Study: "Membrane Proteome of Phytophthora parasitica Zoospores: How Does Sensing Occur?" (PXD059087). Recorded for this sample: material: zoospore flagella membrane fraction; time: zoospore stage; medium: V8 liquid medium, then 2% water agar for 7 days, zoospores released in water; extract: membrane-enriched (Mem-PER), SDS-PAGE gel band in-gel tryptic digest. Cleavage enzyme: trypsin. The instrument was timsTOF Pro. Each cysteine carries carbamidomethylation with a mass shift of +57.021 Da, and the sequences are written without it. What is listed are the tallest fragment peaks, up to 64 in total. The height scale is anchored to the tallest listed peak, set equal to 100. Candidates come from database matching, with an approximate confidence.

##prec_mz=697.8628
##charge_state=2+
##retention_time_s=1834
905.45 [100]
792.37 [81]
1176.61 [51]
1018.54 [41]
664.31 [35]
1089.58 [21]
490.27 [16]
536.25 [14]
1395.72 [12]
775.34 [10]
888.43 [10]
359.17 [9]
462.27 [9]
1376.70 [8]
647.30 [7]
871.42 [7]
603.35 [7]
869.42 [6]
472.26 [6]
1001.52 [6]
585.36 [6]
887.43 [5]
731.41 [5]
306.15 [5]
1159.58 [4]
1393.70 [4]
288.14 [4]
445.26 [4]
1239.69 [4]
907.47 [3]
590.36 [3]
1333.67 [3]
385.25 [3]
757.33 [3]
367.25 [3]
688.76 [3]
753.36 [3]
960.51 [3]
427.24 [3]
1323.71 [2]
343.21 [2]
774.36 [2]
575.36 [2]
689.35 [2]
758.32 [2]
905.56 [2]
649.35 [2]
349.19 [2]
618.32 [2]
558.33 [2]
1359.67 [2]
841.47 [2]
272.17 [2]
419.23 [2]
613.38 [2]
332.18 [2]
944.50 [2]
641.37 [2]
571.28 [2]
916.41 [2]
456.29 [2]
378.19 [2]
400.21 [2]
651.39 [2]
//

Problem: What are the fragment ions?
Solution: y4+ (536.25); y5+ (664.31); y6+ (792.37); y7+ (905.45); y8+ (1018.54); y9+ (1089.58); y10+ (1176.61); b3+ (306.15); b5+ (490.27); b6+ (603.35); b7+ (731.41); b9+ (960.51); y6-H2O+ (774.36); y6-NH3+ (775.34); y7-H2O+ (887.43); y7-NH3+ (888.43); y8-NH3+ (1001.52); y10-NH3+ (1159.58); b3-H2O+ (288.14); b4-H2O+ (359.17); b5-H2O+ (472.26); b8-H2O+ (841.47); a5+ (462.27); a6+ (575.36); precursor-NH3++ (689.35); internal-FSAL (419.23)

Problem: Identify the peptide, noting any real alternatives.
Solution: AFSALLQQTMER (confidence 99%)